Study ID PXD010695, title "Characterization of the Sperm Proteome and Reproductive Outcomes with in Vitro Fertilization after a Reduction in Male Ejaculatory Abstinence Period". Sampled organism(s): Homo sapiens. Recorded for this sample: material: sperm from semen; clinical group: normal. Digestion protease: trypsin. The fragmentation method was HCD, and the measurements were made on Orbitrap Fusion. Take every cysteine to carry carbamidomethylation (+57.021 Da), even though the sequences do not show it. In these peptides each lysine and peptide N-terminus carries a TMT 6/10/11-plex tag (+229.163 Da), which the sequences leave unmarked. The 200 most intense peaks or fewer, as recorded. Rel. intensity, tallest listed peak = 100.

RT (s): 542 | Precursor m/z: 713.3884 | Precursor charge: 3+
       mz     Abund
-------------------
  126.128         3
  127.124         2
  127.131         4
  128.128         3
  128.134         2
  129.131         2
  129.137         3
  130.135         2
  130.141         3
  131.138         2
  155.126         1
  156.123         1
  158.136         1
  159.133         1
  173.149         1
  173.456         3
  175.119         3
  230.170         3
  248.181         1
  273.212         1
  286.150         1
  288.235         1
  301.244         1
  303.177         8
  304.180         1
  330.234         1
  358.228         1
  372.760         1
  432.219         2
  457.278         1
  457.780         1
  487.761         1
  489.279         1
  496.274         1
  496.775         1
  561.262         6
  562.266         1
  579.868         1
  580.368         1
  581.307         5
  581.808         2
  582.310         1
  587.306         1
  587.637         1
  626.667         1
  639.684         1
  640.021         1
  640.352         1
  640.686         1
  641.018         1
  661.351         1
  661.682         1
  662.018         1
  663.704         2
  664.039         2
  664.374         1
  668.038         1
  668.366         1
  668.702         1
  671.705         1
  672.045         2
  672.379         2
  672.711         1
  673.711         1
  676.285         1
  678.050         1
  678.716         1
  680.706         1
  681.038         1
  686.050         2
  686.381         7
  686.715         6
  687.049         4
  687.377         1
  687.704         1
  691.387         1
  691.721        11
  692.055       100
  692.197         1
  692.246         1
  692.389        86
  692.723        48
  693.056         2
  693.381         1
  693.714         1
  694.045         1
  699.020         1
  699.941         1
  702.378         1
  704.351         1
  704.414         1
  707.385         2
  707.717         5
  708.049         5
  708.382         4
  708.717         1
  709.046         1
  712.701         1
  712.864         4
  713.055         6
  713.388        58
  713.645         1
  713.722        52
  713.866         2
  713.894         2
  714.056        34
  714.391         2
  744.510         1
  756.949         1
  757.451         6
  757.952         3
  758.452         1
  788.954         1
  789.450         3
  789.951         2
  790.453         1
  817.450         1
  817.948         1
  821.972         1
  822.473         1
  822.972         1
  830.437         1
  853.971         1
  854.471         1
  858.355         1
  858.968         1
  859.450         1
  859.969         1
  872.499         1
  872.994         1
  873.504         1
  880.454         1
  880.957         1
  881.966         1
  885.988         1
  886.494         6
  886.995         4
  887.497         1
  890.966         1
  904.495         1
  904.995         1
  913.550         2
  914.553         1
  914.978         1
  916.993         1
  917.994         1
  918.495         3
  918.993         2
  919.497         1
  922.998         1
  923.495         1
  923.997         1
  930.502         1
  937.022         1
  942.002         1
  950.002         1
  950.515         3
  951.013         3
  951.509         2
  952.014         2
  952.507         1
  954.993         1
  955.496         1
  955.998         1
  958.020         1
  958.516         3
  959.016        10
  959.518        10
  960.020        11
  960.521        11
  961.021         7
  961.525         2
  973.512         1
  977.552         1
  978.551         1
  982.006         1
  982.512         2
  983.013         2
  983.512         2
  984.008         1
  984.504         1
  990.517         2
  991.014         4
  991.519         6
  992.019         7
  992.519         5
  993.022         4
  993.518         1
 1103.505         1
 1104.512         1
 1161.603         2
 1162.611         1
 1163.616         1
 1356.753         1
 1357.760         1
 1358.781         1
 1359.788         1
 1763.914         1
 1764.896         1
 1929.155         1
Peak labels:
175.119 → y1
303.177 → y2
432.219 → y3
561.262 → y4
676.285 → y5
1161.603 → y7
581.307 → y7 2+
817.450 → y9 2+
890.966 → y10 2+
358.228 → b1
977.552 → b4
489.279 → b4 2+
789.450 → b7 2+
853.971 → b8 2+
918.495 → b9 2+
982.512 → b10 2+
286.150 → y2-NH3
1763.914 → y10-NH3
858.968 → y10-CH4SO 2+
913.550 → b4-CH4SO
973.512 → b10-H2O 2+
330.234 → a1
692.055 → p-CH4SO 3+
707.385 → p-H2O 3+
707.717 → p-NH3 3+
713.388 → p 3+
230.170 → whole tag
126.128 → reporter ion
127.124 → reporter ion
127.131 → reporter ion
128.128 → reporter ion
128.134 → reporter ion
129.131 → reporter ion
129.137 → reporter ion
130.135 → reporter ion
130.141 → reporter ion
131.138 → reporter ion
304.180 → y2 M+1
562.266 → y4 M+1
581.808 → y7 2+ M+1
582.310 → y7 2+ M+2
692.389 → p-CH4SO 3+ M+1
692.723 → p-CH4SO 3+ M+2
693.056 → p-CH4SO 3+ M+3
708.049 → p-NH3 3+ M+1
708.382 → p-NH3 3+ M+2
708.717 → p-NH3 3+ M+3
713.722 → p 3+ M+1
714.056 → p 3+ M+2
714.391 → p 3+ M+3
789.951 → b7 2+ M+1
790.453 → b7 2+ M+2
817.948 → y9 2+ M+1
854.471 → b8 2+ M+1
914.553 → b4-CH4SO M+1
918.993 → b9 2+ M+1
919.497 → b9 2+ M+2
978.551 → b4 M+1
983.013 → b10 2+ M+1
983.512 → b10 2+ M+2
984.008 → b10 2+ M+3
1162.611 → y7 M+1
1163.616 → y7 M+2
Rank 1: QM(ox)KDKQDEEQR
Chance of being right: 99%
Other contenders: nothing close
Formula: C80[13C]12H155N22[15N]3O30S; Mass error: +1.3 ppm; Explained intensity: 68%; Backbone bonds with an ion: 8 of 10; Residues the ladder does not order: K3-D4, K5-Q6